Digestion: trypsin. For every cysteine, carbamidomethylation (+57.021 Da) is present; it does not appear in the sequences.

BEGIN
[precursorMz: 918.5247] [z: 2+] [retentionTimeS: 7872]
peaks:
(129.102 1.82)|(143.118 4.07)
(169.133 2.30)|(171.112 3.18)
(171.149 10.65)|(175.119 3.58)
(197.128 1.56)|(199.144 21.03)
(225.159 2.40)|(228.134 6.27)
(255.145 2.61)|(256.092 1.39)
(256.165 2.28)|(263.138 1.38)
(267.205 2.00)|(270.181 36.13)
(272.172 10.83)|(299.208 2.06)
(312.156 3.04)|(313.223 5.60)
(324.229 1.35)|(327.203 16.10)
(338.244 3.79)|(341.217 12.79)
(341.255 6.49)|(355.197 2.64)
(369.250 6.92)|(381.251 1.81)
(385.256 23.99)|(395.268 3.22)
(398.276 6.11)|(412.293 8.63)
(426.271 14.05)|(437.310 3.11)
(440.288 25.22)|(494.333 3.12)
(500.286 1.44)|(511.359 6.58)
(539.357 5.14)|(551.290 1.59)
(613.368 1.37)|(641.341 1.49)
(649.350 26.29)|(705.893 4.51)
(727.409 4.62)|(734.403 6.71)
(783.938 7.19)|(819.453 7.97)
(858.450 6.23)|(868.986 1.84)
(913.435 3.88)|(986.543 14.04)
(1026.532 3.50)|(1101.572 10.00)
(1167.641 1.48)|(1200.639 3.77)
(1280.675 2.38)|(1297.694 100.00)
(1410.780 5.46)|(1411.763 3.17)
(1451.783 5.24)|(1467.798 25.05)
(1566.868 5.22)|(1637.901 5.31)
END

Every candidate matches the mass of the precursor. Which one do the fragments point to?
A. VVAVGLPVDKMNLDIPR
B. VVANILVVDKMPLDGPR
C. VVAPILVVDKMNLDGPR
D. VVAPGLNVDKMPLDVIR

Answer: A
In terms of matched b and y ions, the counts are 28 for A, 9 for B, 9 for C and 8 for D.

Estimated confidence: high, 99%
Fragment ions: 1297.694 [y11], 270.181 [b3], 649.350 [y11^2+], 1467.798 [y13], 385.256 [y3], 199.144 [b2], 327.203 [internal VAVG], 426.271 [b5], 986.543 [y8], 341.217 [internal AVGL], 272.172 [y2], 171.149 [a2], 1101.572 [y9], 819.453 [y15^2+], 783.938 [y14^2+], 369.250 [b4], 734.403 [y13^2+], 511.359 [a6], 341.255 [a4], 228.134 [internal NL], 858.450 [y7], 398.276 [a5], 1410.780 [y12], 1637.901 [y15], 1451.783 [b14], 1566.868 [y14], 539.357 [b6], 727.409 [y6], 705.893 [y12^2+], 143.118 [internal VA-CO], 1200.639 [y10], 175.119 [y1], 171.112 [internal VA], 312.156 [internal PVD], 255.145 [y2-NH3], 1280.675 [y11-NH3], 169.133 [internal PV-CO], 868.986 [y16^2+], 551.290 [y9^2+], 197.128 [internal PV], 500.286 [y4], 613.368 [y5]